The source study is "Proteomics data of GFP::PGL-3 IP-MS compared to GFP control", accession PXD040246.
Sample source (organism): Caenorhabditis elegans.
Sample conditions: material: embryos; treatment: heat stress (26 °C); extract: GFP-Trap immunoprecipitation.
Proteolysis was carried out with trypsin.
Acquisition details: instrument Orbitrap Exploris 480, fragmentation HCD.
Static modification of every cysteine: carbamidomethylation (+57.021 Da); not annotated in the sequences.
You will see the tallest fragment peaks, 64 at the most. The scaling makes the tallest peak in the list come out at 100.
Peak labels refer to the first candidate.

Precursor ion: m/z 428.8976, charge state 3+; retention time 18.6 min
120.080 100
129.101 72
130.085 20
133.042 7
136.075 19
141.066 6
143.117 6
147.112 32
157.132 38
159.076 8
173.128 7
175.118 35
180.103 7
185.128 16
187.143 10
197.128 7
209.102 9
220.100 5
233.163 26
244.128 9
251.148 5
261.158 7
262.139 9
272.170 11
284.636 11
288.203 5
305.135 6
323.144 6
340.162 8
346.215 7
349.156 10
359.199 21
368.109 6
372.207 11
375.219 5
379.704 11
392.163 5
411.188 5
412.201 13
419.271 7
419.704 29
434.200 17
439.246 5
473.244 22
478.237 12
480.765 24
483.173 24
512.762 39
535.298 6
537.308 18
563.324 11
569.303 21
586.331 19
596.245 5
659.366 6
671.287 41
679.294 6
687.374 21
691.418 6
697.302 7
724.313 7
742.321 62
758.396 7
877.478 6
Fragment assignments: 175.118 -> y1 +R | 272.170 -> y2 +P | 563.324 -> y4 +YK | 691.418 -> y5 +K | 346.215 -> y5²⁺ | 877.478 -> y7 +AD | 439.246 -> y7²⁺ | 512.762 -> y8²⁺ +M[Oxidation] | 569.303 -> y9²⁺ +L | 261.158 -> b2 +FL | 480.765 -> y8-CH4SO²⁺ | 537.308 -> y9-CH4SO²⁺ | 434.200 -> b7-H2O²⁺ | 233.163 -> a2 | 120.080 -> imm F | 136.075 -> imm Y
Top candidate: FLM[Oxidation]ADKYKPR
Certainty: confident
Alternative assignments: none close
Mass error: +1.0 ppm | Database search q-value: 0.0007 | Protein: Fatty acid synthase (fasn-1, P91871) | Position in protein: 2538-2547 | Protein's organism: Caenorhabditis elegans | Precursor neutral mass: 1283.671 Da | Stretches of unproven order: A4-D5, Y7-K8